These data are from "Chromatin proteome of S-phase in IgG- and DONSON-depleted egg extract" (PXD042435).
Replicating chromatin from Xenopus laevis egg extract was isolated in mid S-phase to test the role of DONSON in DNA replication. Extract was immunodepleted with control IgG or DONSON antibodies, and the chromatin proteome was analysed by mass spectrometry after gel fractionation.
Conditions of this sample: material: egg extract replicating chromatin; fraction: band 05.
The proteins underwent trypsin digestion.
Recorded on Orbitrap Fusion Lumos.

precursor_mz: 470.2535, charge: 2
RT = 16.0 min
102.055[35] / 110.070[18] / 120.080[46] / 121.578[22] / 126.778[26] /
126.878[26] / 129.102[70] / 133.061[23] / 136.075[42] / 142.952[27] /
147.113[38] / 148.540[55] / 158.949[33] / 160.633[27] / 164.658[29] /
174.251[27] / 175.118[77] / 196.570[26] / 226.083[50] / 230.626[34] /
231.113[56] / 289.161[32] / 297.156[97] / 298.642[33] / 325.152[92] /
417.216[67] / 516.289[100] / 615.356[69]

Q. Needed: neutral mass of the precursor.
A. From (m/z − 1.00728) × 2 we get 938.492 Da.

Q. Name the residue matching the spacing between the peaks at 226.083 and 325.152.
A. The residue mass of valine (V) is 99.068, which matches the gap of 99.069.

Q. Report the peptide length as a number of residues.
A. Number of residues: 8.

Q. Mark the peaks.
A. 175.12: y1 +R, 289.16: y2 +N, 417.22: y3 +Q, 516.29: y4 +V, 615.36: y5 +V, 226.08: b2 +(-17.03)-QN, 325.15: b3 +V, 297.16: a3

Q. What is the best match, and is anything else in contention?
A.
1) (-17.03)-QNVVVQNR (very strong)

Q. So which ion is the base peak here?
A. The signal at m/z 516.289 corresponds to y4, namely the last 4 residues (VQNR), charge 1+.

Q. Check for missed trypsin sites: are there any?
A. The peptide contains none.

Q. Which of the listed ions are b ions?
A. b2 and b3.